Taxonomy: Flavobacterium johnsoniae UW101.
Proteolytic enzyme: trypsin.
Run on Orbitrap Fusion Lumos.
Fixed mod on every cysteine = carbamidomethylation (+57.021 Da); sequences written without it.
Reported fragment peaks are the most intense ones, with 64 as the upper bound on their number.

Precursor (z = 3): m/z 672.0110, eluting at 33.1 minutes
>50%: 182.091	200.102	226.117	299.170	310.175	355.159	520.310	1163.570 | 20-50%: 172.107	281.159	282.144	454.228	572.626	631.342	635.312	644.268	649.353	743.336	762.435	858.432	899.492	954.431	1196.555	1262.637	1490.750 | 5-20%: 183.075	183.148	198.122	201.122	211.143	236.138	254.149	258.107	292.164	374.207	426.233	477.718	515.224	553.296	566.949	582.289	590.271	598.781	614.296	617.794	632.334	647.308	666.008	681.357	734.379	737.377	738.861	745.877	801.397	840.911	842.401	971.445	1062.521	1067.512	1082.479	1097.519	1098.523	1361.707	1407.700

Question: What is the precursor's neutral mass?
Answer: 2013.011 Da [(m/z − 1.00728) × 3].

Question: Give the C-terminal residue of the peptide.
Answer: K, lysine.

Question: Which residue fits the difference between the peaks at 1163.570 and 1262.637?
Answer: The distance between the peaks is 99.067, which fits the residue mass of valine (V), 99.068.

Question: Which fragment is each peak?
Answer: 310.18 y2 +YK, 520.31 y4 +PL, 649.35 y5 +E, 762.44 y6 +I, 899.49 y7 +H, 1062.52 y8 +M[Dioxidation], 1163.57 y9 +T, 582.29 y9^2+, 1262.64 y10 +V, 1361.71 y11 +V, 681.36 y11^2+, 1490.75 y12 +E, 745.88 y12^2+, 858.43 y14^2+ +PQ, 572.63 y14^3+, 200.10 b2 +QA, 299.17 b3 +V, 292.16 y2-H2O, 631.34 y5-H2O, 801.40 y13-NH3^2+, 182.09 b2-H2O, 183.08 b2-NH3, 281.16 b3-H2O, 282.14 b3-NH3, 635.31 b6-H2O, 734.38 b7-H2O, 1097.52 b10-H2O, 617.79 b11-H2O^2+, 738.86 b13-H2O^2+, 172.11 a2, 666.01 prec-H2O^3+, 183.15 internal-PL-CO, 198.12 internal-PQ-CO, 201.12 internal-VT, 211.14 internal-PL, 226.12 internal-PQ, 258.11 internal-QE, 355.16 internal-PQE, 374.21 internal-PLY, 454.23 internal-VPQE, 515.22 internal-TM[Dioxidation]HI, 553.30 internal-PQEVV, 1098.52 b10-H2O 13C

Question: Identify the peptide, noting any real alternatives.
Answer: QAVPQEVVTM[Dioxidation]HIEPLYK
Confidence: fairly confident, 90%